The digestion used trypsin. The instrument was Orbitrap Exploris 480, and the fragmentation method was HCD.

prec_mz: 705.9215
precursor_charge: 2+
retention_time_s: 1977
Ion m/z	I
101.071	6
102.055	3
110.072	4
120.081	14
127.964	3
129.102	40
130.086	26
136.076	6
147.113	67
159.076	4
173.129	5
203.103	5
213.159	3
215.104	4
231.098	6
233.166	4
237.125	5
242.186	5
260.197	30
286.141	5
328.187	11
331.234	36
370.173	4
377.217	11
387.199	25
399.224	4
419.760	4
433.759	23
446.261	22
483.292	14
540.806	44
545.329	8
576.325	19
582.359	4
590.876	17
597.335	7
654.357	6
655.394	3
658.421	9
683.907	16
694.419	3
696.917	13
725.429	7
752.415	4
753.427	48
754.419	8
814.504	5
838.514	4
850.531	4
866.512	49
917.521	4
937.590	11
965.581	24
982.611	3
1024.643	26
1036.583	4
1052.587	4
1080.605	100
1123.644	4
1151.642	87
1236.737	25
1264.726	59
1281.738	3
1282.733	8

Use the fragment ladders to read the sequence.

The precursor, m/z 705.9215 with charge state 2+, has neutral mass 1409.828 Da.

y series from the C-terminal end, starting value H2O + H+ (19.018):
y1 147.113: +128.095 = K
y2 260.197: +113.084 = L/I
y3 331.234: +71.037 = A
y4 446.261: +115.027 = D
y5 545.329: +99.068 = V
y 814.504: +269.175 = maybe L/I + R; order not shown
y 1024.643: +210.139 = maybe L/I + P; order not shown
Mass difference, last y ion to MH+: 386.19 = an unresolved gap

We read the b series from the N-terminus, starting from a proton (1.007):
b2 231.098: +230.091 = maybe E + T, or M + V; order not shown
b3 387.199: +156.101 = R
b5 597.335: +210.136 = maybe L/I + P; order not shown
b6 654.357: +57.022 = G
b7 753.427: +99.070 = V
b8 866.512: +113.085 = L/I
b9 965.581: +99.069 = V
b10 1080.605: +115.024 = D
b11 1151.642: +71.037 = A
b12 1264.726: +113.084 = L/I
Taking water and the last b ion from MH+ leaves 128.10 = K

These singly charged ions give only part of the sequence: <gap 230.091>R<gap 210.136>GVLVDALK. L = Leu or Ile.

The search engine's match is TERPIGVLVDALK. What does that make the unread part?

230.091 = TE (calculated 230.090)
210.136 = PI (calculated 210.137)
Peptide mass: 1409.824 Da (calculated).

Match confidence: 99%
Peak identities:
  102.055 immonium E
  129.102 y1-H2O
  130.086 y1-NH3
  147.113 y1
  203.103 a2
  213.159 int VL
  215.104 int VD
  231.098 b2
  242.186 y2-H2O
  260.197 y2
  286.141 int VDA
  328.187 int LVD
  331.234 y3
  370.173 b3-NH3
  377.217 b7^2+
  387.199 b3
  399.224 int LVDA
  433.759 b8^2+
  446.261 y4
  483.292 b9^2+
  540.806 b10^2+
  545.329 y5
  576.325 b11^2+
  582.359 y11-NH3^2+
  590.876 y11^2+
  597.335 b5
  654.357 b6
  655.394 y12^2+
  696.917 p-H2O^2+
  725.429 a7
  753.427 b7
  814.504 y8
  838.514 a8
  866.512 b8
  937.590 a9
  965.581 b9
  1024.643 y10
  1080.605 b10
  1123.644 a11
  1151.642 b11
  1236.737 a12
  1264.726 b12